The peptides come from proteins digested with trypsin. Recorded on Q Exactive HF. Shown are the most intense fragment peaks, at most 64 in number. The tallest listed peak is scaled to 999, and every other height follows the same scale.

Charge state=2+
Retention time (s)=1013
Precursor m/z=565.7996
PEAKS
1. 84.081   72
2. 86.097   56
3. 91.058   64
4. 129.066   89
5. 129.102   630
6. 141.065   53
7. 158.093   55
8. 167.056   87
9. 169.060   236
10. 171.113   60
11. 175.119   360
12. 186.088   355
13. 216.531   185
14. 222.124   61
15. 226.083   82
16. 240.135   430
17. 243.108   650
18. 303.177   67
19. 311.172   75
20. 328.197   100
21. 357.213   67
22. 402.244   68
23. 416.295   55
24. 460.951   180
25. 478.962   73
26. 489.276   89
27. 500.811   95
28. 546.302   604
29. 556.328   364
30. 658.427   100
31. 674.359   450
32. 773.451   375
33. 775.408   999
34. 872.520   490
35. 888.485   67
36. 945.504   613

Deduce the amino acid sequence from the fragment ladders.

The precursor's neutral mass is 1129.585 Da, given m/z 565.7996 and charge 2+.

y ions read from the C-terminal end; the starting point is water plus a proton (19.018):
y1 175.119: +156.101 = R
y(n) 303.177: +128.058 = a gap consistent with Q, or A + G
y(n) 402.244: +99.067 = V
y(n) 489.276: +87.032 = S
y(n) 546.302: +57.026 = G
y(n) 674.359: +128.057 = Q
y(n) 775.408: +101.049 = T
y(n) 888.485: +113.077 = L/I
y(n) 945.504: +57.019 = G
From the last y ion to the whole peptide (MH+): 185.09 = a gap consistent with A + N, or G + Q

Here is the b series, read from the N-terminus and starting from a proton (1.007):
b2 186.088: +185.081 = a gap consistent with A + N, or G + Q
b3 243.108: +57.020 = G

So far the sequence reads <gap 185.081>GLTQGSV<gap 128.058>R, with masses in place of the unread parts. Leu and Ile weigh the same, so both are written L.

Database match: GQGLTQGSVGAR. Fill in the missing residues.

GQ accounts for the 185.081 gap (calc. 185.080).
GA accounts for the 128.058 gap (calc. 128.059).
The peptide's calculated mass is 1129.584 Da.

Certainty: 0.99
Annotated peaks: {"86.097": "imm L/I", "129.066": "internal GA", "158.093": "a2", "169.060": "b2-NH3", "171.113": "internal GL", "175.119": "y1", "186.088": "b2", "226.083": "b3-NH3", "243.108": "b3", "303.177": "y3", "402.244": "y4", "489.276": "y5", "546.302": "y6", "674.359": "y7", "775.408": "y8", "888.485": "y9", "945.504": "y10"}